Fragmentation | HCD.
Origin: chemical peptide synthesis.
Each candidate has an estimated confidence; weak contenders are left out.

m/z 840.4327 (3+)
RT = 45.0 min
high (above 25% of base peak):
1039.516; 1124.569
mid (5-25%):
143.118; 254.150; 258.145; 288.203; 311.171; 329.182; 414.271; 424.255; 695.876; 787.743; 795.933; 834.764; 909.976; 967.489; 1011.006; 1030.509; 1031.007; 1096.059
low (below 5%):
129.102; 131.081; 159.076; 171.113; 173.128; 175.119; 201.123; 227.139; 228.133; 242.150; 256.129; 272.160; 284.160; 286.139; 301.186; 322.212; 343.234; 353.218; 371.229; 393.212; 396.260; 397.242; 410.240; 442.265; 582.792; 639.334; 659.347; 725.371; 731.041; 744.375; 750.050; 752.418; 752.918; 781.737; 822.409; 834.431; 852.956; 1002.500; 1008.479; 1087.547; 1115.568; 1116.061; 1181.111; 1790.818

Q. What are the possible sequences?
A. ASLGLGSDNNSLLLRGEYNAADLR (0.99)

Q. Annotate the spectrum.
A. 175.12 (y1); 288.20 (y2); 659.35 (y6); 822.41 (y7); 1008.48 (y9); 582.79 (y10^2+); 639.33 (y11^2+); 695.88 (y12^2+); 752.42 (y13^2+); 795.93 (y14^2+); 852.96 (y15^2+); 909.98 (y16^2+); 967.49 (y17^2+); 1011.01 (y18^2+); 1039.52 (y19^2+); 1096.06 (y20^2+); 1124.57 (y21^2+); 750.05 (y21^3+); 1181.11 (y22^2+); 787.74 (y22^3+); 159.08 (b2); 272.16 (b3); 329.18 (b4); 442.27 (b5); 1002.50 (y18-NH3^2+); 1030.51 (y19-H2O^2+); 1031.01 (y19-NH3^2+); 1087.55 (y20-NH3^2+); 1115.57 (y21-H2O^2+); 1116.06 (y21-NH3^2+); 254.15 (b3-H2O); 311.17 (b4-H2O); 424.26 (b5-H2O); 131.08 (a2); 301.19 (a4); 414.27 (a5); 834.43 (p-H2O^3+); 834.76 (p-NH3^3+); 143.12 (int. LG-CO); 171.11 (int. LG); 173.13 (int. SL-CO); 201.12 (int. SL); 228.13 (int. GLG); 258.15 (int. SLG); 371.23 (int. SLGL); 752.92 (y13^2+ isotope)